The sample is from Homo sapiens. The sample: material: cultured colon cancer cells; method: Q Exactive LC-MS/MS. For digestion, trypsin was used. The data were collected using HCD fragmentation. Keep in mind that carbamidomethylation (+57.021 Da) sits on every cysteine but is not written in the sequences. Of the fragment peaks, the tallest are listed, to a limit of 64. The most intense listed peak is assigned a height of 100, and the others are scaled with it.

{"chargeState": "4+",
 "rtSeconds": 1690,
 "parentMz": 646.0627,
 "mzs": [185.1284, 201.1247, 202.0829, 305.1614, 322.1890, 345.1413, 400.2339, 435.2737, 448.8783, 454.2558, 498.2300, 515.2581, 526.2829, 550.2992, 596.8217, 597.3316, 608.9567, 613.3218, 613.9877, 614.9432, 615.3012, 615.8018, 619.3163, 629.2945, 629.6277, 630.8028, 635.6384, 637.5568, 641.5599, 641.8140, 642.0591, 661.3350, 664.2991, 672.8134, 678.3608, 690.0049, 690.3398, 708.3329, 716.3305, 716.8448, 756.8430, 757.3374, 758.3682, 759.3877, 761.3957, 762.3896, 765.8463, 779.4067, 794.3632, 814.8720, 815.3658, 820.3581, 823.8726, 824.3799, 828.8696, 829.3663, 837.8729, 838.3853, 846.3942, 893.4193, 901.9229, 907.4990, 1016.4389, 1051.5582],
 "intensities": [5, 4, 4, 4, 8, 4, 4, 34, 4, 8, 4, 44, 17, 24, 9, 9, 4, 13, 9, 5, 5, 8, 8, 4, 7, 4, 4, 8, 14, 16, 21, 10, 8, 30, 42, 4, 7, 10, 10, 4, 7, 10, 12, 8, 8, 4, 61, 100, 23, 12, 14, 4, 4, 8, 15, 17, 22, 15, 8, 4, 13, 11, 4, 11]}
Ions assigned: {"322.1890": "y2", "435.2737": "y3", "550.2992": "y4", "678.3608": "y5", "779.4067": "y6", "907.4990": "y7", "454.2558": "y7++", "1051.5582": "y9", "526.2829": "y9++", "619.3163": "y11++", "400.2339": "b4", "515.2581": "b5", "615.3012": "b11++", "672.8134": "b12++", "448.8783": "b12+++", "708.3329": "b13++", "765.8463": "b14++", "794.3632": "b15++", "837.8729": "b16++", "901.9229": "b17++", "716.3305": "b20+++", "305.1614": "y2-NH3", "661.3350": "y5-NH3", "761.3957": "y6-H2O", "498.2300": "b5-NH3", "664.2991": "b12-NH3++", "756.8430": "b14-H2O++", "757.3374": "b14-NH3++", "828.8696": "b16-H2O++", "829.3663": "b16-NH3++", "641.5599": "p-H2O++++", "641.8140": "p-NH3++++", "345.1413": "int. TQD", "642.0591": "p-NH3++++ M+1"}
Call: RTAADKDRGEEDADGSKTQDLFR (99%)
Modifications: none
Formula: C104H169N35O42
Monoisotopic mass: 2580.2164 Da
Matched intensity: 75%
From protein: Eukaryotic translation initiation factor 4 gamma 1 (EIF4G1, Q04637)
Taxon: Homo sapiens